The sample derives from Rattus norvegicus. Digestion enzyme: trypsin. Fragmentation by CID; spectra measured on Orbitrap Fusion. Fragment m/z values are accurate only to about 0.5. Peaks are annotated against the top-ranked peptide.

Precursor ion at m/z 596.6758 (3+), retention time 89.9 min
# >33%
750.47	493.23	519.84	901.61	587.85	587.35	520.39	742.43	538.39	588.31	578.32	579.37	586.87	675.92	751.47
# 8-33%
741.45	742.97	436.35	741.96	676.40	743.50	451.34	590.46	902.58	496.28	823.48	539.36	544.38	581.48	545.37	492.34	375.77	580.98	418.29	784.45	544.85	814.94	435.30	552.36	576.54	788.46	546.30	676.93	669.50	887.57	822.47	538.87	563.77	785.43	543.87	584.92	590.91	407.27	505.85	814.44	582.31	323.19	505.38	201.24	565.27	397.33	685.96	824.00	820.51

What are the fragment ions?
418.29 is b(1); 451.34 is y(1); 505.38 is b(2); 519.84 is b(6) 2+; 538.39 is y(2); 590.91 is p-H2O 3+; 669.50 is b(9) 2+; 685.96 is y(9) 2+; 750.47 is y(4); 751.47 is y(4) isotope; 788.46 is b(4); 887.57 is y(5); 901.61 is b(5); 902.58 is b(5) isotope

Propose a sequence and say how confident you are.
  [iTRAQ8plex]-LSPWIHPDSK[iTRAQ8plex] (prob. 0.99)

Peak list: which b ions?
b1, b2, b4, b5, b6 and b9.